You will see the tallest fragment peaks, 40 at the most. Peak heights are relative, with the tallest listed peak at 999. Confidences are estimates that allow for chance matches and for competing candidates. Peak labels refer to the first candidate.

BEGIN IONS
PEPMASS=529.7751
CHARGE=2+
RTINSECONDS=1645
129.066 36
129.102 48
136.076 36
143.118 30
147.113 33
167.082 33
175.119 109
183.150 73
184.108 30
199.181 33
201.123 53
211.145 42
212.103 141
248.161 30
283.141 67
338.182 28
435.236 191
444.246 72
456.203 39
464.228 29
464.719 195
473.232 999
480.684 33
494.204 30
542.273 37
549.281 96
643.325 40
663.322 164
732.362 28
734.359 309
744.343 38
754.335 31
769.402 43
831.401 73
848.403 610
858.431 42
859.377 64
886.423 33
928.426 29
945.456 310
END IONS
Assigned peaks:
m/z 136.076: imm. Y
m/z 175.119: y(1)
m/z 183.150: a(2)
m/z 184.108: int PN-CO
m/z 211.145: b(2)
m/z 212.103: int PN
m/z 283.141: int PNA
m/z 338.182: y(2)
m/z 435.236: y(3)
m/z 464.719: y(8)-NH3++
m/z 473.232: y(8)++
m/z 549.281: y(4)
m/z 663.322: y(5)
m/z 734.359: y(6)
m/z 848.403: y(7)
m/z 928.426: y(8)-NH3
m/z 945.456: y(8)
Shortlist: {"IPNANNPYR": "near certain, 99%"}
Mods: none
Formula: C46H71N15O14
Calculated monoisotopic mass: 1057.5305 Da
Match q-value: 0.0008
Measured neutral mass: 1057.536 Da

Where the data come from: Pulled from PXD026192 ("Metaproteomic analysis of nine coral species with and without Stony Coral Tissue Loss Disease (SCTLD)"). The sample: organism: Colpophyllia natans; material: coral nubbin (tissue with skeleton). Protease used: trypsin. The mass spectrometer was Orbitrap Fusion Lumos.